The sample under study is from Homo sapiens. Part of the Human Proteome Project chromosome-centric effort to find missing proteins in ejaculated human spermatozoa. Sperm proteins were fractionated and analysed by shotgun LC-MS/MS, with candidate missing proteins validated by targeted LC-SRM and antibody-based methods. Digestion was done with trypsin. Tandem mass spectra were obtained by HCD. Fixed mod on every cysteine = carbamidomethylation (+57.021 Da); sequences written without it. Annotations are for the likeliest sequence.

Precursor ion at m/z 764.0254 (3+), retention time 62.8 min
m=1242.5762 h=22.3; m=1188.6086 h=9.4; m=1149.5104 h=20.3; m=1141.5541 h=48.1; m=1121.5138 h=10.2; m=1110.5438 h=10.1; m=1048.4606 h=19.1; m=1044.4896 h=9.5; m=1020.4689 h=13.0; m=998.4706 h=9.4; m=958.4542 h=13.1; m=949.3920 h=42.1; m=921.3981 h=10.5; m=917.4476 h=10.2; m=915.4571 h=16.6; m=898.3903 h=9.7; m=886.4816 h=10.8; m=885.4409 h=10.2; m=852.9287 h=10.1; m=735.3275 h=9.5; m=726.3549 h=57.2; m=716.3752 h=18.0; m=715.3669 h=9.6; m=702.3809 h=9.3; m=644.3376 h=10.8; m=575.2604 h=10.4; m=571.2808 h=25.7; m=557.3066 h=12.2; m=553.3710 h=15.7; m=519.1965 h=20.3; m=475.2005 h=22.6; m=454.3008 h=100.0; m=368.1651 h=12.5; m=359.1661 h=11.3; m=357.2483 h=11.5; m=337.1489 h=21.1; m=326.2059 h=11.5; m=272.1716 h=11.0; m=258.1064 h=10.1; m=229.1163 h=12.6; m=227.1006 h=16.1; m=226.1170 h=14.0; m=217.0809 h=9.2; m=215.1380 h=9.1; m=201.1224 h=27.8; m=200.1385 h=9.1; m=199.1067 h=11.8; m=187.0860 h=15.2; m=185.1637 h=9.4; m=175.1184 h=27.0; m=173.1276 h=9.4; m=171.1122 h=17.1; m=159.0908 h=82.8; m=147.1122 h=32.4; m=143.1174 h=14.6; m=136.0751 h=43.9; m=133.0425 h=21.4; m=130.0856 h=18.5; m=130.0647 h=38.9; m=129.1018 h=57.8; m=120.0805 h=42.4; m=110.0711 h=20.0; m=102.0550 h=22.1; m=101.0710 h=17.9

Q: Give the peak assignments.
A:
mz,ion
147.1122,y_1+ +K
357.2483,y_3+ +PL
454.3008,y_4+ +P
553.3710,y_5+ +V
915.4571,y_8+ +SCD
1044.4896,y_9+ +E
1141.5541,y_10+ +P
571.2808,y_10++
359.1661,b_3+ +RSD
519.1965,b_4+ +C
949.3920,b_7+ +PFW
475.2005,b_7++
1048.4606,b_8+ +V
1149.5104,b_9+ +T
575.2604,b_9++
129.1018,y_1-H2O+
130.0856,y_1-NH3+
921.3981,a_7+
1020.4689,a_8+
1121.5138,a_9+
171.1122,internal TP-CO
173.1276,internal VT-CO
199.1067,internal TP
201.1224,internal VT
217.0809,internal ES
227.1006,internal PE
102.0550,imm. E
120.0805,imm. F
133.0425,imm. C(cam)
159.0908,imm. W

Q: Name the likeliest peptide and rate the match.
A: RSDCPFWVTPESCDVPPLK, 99%

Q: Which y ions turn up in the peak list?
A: y1, y3, y4, y5, y8, y9 and y10.